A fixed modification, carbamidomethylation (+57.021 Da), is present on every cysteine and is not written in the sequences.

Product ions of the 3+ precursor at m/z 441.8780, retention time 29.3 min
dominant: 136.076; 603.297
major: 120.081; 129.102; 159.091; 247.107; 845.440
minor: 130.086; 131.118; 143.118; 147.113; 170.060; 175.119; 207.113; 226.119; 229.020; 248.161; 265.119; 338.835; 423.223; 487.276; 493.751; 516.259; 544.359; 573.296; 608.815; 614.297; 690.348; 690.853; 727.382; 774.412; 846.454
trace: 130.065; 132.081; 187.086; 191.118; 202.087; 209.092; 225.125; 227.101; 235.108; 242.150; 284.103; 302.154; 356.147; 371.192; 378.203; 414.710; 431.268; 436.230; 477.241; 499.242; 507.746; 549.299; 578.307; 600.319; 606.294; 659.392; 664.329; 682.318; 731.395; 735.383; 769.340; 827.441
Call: EYWNKPEETK (0.99)
Monoisotopic mass: 1322.6143 Da
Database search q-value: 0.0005
Taxon: Homo sapiens
Order not fixed by the main ion series: E1-Y2, P6-E8
Annotation:
129.102,y1-H2O+
130.086,y1-NH3+
136.076,immonium Y
147.113,y1+
159.091,immonium W
209.092,int(PE-H2O)
227.101,int(PE)
248.161,y2+
265.119,a2+
302.154,y5++
356.147,int(PEE)
414.710,y7-NH3++
423.223,y7++
507.746,y8-NH3++
516.259,y8++
603.297,y5+
731.395,y6+
845.440,y7+

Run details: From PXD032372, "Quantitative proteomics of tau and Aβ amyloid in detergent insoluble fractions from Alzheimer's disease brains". The sample is from Homo sapiens. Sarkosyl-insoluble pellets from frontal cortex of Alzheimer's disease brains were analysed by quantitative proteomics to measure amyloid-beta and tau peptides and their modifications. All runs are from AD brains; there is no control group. Sample conditions: material: frontal cortex; clinical group: Alzheimer's disease. Cleavage enzyme: trypsin. Peptides were fragmented with HCD and the spectra were recorded on Orbitrap Eclipse.